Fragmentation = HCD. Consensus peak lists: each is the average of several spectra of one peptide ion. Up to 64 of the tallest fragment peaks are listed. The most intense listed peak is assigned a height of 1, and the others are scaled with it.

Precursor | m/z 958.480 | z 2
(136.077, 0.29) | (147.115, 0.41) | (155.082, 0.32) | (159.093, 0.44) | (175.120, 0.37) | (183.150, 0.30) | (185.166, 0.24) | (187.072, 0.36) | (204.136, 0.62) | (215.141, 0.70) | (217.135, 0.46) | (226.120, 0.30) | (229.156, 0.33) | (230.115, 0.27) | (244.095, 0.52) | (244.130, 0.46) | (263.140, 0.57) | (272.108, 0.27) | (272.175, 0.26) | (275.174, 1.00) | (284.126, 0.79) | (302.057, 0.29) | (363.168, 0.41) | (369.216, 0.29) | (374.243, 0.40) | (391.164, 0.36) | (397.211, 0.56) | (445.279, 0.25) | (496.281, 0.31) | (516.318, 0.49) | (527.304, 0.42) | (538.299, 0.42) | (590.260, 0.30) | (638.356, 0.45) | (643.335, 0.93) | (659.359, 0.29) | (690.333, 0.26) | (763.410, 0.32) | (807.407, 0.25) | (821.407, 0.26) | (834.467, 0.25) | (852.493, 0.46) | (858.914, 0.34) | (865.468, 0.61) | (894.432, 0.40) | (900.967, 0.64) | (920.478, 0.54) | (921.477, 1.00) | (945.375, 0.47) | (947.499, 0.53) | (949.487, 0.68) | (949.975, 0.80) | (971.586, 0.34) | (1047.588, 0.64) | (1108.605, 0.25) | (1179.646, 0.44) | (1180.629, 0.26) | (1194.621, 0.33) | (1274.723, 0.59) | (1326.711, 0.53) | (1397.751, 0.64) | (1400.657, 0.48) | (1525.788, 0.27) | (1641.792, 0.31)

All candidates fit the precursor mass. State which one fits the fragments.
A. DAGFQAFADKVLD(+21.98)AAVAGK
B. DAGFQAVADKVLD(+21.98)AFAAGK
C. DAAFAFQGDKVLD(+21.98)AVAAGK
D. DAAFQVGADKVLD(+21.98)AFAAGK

A. b and y ion matches: 19 for A, 15 for B, 12 for C and 8 for D.

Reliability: confident
Fragment ions: 147.115 = y1, 187.072 = b2, 204.136 = y2, 244.095 = b3, 275.174 = y3, 363.168 = a4, 374.243 = y4, 391.164 = b4, 445.279 = y5, 516.318 = y6, 590.260 = b6, 763.410 = y15++, 821.407 = b16++, 900.967 = y18++, 949.487 = precursor-H2O++, 949.975 = precursor-NH3++, 1108.605 = y11, 1179.646 = y12, 1326.711 = y13, 1397.751 = y14, 1400.657 = b13, 1641.792 = b16